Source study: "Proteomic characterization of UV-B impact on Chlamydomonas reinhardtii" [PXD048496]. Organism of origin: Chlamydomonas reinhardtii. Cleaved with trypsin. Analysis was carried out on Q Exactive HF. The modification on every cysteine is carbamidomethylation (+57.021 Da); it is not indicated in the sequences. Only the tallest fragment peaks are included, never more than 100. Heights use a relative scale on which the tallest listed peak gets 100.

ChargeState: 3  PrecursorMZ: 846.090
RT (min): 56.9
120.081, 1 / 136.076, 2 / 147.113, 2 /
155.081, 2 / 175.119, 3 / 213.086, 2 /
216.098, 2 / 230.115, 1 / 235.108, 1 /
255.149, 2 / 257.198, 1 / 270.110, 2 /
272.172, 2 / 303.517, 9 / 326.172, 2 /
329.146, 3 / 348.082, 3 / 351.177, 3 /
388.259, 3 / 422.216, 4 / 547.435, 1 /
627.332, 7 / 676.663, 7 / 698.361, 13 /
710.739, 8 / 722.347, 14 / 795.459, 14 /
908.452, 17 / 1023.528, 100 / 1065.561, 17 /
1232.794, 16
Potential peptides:
  NHVAATQPPSAGGPDLPLDAAFYAR, very likely
Molecular formula: C113H170N32O35; Bonds covered: 7 of 24; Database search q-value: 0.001; Precursor neutral mass: 2535.248 Da; Order taken from the database: N1-V3, A5-Q7, P8-L16, P17-D19, A21-A24
Assigned peaks:
  120.081 immonium F
  136.076 immonium Y
  155.081 GP internal
  175.119 y1
  213.086 PD internal
  216.098 SAG internal
  230.115 TQ internal
  235.108 YA internal
  270.110 GPD internal
  326.172 PDL internal
  351.177 b3
  422.216 b4
  627.332 y5
  698.361 y6
  722.347 b7
  908.452 y8-H2O
  1023.528 y9